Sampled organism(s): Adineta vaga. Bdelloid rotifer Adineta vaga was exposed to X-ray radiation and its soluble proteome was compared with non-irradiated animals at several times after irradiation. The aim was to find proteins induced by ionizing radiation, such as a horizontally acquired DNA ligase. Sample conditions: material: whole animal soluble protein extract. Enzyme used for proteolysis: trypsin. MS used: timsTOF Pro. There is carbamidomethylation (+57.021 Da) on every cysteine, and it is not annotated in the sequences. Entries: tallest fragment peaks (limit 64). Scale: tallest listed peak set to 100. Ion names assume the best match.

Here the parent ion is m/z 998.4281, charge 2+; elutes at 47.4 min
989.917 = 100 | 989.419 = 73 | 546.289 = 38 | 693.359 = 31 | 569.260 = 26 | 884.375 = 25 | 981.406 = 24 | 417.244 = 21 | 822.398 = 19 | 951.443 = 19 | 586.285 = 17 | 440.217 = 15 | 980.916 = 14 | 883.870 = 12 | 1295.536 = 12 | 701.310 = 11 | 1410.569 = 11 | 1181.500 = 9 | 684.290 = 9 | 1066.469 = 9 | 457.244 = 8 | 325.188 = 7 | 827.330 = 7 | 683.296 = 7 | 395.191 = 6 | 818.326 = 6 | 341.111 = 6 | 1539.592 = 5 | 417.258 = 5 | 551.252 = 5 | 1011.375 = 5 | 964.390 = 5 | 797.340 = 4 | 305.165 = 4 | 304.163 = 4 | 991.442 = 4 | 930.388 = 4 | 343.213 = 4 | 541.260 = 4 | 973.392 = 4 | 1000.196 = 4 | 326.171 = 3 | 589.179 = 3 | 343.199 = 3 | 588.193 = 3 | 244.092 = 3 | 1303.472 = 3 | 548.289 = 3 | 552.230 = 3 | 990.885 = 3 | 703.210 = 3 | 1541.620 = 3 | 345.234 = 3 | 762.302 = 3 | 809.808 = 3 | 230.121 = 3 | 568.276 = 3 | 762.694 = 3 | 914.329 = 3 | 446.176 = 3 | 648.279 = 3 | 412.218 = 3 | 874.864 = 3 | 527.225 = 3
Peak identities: nothing assigned
Likeliest peptide: none found
Observed mass: 1994.842 Da